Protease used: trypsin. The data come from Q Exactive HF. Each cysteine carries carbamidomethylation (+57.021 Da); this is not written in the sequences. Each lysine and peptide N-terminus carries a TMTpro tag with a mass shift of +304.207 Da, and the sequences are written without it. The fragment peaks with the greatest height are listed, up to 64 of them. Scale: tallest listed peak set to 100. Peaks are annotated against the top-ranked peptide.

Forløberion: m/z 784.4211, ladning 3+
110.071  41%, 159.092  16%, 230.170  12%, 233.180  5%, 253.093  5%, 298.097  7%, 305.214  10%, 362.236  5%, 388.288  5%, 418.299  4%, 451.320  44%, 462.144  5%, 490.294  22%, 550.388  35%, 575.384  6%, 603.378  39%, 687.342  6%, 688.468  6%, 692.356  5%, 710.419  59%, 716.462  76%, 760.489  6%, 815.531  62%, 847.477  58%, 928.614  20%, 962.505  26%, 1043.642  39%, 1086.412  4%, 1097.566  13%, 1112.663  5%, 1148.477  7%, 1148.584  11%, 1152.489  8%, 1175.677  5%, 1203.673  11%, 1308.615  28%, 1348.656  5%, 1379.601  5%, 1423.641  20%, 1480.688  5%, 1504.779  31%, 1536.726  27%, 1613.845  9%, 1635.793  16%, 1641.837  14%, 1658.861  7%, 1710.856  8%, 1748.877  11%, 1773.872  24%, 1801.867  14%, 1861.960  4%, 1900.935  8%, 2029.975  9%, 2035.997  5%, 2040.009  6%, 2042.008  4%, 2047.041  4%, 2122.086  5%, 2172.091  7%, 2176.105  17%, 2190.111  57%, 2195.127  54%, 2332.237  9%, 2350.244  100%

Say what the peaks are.
451.320	y1
550.388	y2
710.419	y3
847.477	y4
962.505	y5
1148.584	y6
1308.615	y7
1423.641	y8
1536.726	y9
1635.793	y10
1748.877	y11
1861.960	y12
362.236	b1
490.294	b2
603.378	b3
716.462	b4
815.531	b5
928.614	b6
1043.642	b7
1203.673	b8
1504.779	b10
1641.837	b11
1801.867	b12
1900.935	b13
575.384	a3
688.468	a4
1175.677	a8
1613.845	a11
1773.872	a12
253.093	internal DH
298.097	internal HC
462.144	internal DCW
110.071	Imm-H
159.092	Imm-W
305.214	intact tag

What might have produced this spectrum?
GQLLVLDCWDHCVK (99%)

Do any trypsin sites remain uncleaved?
No site was missed.

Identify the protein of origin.
E3 ubiquitin-protein ligase TRIM32 (Trim32, Q66H79), residues 630 to 643.